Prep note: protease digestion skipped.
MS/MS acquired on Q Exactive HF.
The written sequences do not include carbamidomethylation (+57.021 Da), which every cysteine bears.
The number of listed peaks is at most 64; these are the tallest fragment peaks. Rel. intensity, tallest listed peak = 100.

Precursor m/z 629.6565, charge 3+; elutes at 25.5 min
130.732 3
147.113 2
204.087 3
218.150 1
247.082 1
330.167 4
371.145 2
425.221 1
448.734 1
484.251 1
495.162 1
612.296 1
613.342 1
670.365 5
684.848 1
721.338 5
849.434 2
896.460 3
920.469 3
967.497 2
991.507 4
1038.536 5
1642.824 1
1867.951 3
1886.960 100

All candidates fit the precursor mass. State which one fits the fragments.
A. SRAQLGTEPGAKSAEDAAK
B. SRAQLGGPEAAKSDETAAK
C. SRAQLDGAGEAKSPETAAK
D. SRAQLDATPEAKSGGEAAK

Answer: B

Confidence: very strong
What each peak is:
1886.960,prec
721.338,y7
1038.536,b11
670.365,b7
991.507,y10
920.469,y9
896.460,b9
967.497,b10
849.434,y8
147.113,y1
684.848,b14 2+
613.342,b6
425.221,y8 2+
448.734,b9 2+
484.251,b10 2+
218.150,y2